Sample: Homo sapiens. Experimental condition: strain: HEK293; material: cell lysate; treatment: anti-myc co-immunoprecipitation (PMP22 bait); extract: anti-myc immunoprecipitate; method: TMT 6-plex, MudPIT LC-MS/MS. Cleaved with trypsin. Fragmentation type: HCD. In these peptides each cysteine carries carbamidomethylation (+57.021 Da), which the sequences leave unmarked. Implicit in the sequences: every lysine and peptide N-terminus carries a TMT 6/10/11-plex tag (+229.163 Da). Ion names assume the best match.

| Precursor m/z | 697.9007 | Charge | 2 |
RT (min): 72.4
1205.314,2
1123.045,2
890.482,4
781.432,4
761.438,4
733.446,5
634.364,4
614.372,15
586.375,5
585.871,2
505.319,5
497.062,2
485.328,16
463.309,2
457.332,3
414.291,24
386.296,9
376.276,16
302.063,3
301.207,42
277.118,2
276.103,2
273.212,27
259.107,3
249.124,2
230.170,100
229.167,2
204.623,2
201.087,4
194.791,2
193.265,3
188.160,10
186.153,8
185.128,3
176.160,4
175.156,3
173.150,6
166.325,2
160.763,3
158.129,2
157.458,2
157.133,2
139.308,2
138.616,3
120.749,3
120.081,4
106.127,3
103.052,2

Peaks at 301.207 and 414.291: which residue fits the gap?
Peak-to-peak difference 113.084; matches leucine or isoleucine (L/I), residue mass 113.084.

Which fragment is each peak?
376.276 y1 +K; 505.319 y2 +E; 634.364 y3 +E; 781.432 y4 +F; 301.207 b1 +A; 414.291 b2 +L; 485.328 b3 +A; 614.372 b4 +E; 761.438 b5 +F; 890.482 b6 +E; 273.212 a1; 386.296 a2; 457.332 a3; 586.375 a4; 733.446 a5; 157.133 int LA-CO; 185.128 int LA; 201.087 int AE; 249.124 int EF-CO; 259.107 int EF-H2O; 277.118 int EF; 120.081 Imm-F; 230.170 tag ion

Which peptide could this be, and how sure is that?
ALAEFEEK
Conf.: 0.99